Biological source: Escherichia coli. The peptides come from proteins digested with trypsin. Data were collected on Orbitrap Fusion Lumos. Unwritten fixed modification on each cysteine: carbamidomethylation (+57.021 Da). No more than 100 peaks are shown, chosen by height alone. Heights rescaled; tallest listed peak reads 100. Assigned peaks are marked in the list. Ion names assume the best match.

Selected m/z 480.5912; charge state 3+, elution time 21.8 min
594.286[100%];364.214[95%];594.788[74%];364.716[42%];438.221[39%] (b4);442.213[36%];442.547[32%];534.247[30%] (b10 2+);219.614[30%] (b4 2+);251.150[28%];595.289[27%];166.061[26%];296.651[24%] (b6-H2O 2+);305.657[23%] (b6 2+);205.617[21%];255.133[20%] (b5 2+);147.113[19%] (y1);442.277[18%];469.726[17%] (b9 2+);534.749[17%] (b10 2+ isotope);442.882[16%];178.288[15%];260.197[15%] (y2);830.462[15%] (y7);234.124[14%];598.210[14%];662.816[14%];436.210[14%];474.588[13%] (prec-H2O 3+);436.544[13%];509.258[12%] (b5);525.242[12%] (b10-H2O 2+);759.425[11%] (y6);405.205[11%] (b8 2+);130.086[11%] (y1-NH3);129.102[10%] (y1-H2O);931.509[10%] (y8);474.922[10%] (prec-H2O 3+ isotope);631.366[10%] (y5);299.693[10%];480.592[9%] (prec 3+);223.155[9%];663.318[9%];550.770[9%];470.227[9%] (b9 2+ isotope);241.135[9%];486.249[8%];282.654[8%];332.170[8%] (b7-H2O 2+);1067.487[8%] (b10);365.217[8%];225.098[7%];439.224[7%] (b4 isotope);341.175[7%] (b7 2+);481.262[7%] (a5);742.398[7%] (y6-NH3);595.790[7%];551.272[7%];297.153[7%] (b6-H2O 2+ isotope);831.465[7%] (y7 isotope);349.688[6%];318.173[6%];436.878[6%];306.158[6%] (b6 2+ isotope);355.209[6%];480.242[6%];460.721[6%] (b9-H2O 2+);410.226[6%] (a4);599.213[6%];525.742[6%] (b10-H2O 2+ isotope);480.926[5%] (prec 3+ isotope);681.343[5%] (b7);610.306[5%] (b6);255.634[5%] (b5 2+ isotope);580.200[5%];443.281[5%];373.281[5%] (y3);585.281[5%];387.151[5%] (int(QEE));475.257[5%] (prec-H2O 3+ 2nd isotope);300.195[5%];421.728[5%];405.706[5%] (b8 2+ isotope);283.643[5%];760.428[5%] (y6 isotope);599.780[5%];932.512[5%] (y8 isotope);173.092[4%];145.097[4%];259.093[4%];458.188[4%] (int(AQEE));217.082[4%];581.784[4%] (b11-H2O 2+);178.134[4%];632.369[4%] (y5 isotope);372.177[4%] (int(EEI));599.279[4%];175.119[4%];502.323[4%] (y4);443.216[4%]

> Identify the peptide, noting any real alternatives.
1. GRSHATAQEEILK [0.99]